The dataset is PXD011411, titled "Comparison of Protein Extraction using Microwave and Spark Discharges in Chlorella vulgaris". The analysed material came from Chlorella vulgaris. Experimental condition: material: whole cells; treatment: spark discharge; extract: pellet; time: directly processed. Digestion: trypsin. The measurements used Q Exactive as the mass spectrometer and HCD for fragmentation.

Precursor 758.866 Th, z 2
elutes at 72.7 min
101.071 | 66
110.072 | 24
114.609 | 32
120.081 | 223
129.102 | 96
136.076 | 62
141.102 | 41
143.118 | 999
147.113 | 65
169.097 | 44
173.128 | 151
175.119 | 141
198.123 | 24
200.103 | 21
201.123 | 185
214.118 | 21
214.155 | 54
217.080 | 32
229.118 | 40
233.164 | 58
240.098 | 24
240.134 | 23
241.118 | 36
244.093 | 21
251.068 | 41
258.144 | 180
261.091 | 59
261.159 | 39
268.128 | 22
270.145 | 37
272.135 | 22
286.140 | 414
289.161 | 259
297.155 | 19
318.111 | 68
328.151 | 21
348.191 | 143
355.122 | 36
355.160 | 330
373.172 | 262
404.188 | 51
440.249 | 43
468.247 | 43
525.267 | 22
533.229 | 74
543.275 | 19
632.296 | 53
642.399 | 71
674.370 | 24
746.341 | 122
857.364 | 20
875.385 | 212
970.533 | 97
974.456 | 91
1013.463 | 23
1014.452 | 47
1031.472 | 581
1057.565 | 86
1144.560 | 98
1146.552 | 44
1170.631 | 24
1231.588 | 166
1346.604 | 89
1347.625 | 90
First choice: (+57.02)-LDSIGVENVEDNR
Conf.: 0.80
Close rivals: anything else 0.20
Peak assignments: 143.118 [a1] | 173.128 [SI-CO internal] | 175.119 [y1] | 201.123 [SI internal] | 214.118 [NV internal] | 229.118 [VE internal] | 244.093 [EN internal] | 258.144 [a2] | 268.128 [b2-H2O] | 272.135 [y2-NH3] | 286.140 [b2] | 289.161 [y2] | 355.160 [b3-H2O] | 373.172 [b3] | 404.188 [y3] | 468.247 [b4-H2O] | 525.267 [b5-H2O] | 533.229 [y4] | 543.275 [b5] | 632.296 [y5] | 746.341 [y6] | 857.364 [y7-H2O] | 875.385 [y7] | 974.456 [y8] | 1013.463 [y9-H2O] | 1014.452 [y9-NH3] | 1031.472 [y9] | 1144.560 [y10] | 1231.588 [y11] | 1346.604 [y12]